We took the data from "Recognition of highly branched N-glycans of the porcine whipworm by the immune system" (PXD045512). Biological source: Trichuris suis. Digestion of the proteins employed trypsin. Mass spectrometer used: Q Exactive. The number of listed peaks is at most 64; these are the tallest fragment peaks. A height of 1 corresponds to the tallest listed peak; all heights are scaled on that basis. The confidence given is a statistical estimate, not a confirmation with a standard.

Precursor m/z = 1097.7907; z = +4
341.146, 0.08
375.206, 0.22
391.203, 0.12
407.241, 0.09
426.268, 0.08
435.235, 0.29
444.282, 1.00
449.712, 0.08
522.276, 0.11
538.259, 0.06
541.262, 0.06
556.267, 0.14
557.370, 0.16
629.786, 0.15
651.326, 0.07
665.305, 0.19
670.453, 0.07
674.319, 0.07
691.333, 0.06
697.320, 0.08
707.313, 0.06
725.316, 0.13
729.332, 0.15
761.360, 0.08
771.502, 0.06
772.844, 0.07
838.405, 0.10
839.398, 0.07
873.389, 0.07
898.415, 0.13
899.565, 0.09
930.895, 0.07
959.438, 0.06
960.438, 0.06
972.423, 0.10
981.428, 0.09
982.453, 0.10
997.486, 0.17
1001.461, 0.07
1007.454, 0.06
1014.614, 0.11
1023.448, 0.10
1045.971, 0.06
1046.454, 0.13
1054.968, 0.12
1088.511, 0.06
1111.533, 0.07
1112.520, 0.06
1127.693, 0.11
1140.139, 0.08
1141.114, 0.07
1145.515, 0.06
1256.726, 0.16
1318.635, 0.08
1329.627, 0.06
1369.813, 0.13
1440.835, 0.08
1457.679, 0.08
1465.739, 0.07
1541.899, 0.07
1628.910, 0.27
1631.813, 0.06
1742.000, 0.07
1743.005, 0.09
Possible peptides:
  TPVHPNDHVNM[+15.9949]AQSSNDTFPTAMHISTAIEIDQTLLPSLK as its M+1 isotope [very high]
PTMs: oxidation on M11
Elemental formula: C189H300N52O64S2
Intensity explained: 69%
Bonds covered: 24 of 39
Assigned peaks: 444.282 y4; 557.370 y5; 670.453 y6; 771.502 y7; 899.565 y8; 1256.726 y11; 1369.813 y12; 1440.835 y13; 1541.899 y14; 1628.910 y15; 1742.000 y16; 1140.139 y21++; 1465.739 y27++; 435.235 b4; 761.360 b7; 898.415 b8; 449.712 b8++; 997.486 b9; 1111.533 b10; 556.267 b10++; 629.786 b11++; 1329.627 b12; 665.305 b12++; 1457.679 b13; 729.332 b13++; 772.844 b14++; 873.389 b16++; 930.895 b17++; 981.428 b18++; 1054.968 b19++; 426.268 y4-H2O; 972.423 b18-H2O++; 1045.971 b19-H2O++; 1046.454 b19-NH3++; 1145.515 b21-NH3++; 407.241 a4; 651.326 internal PTAMHI; 1743.005 y16 13C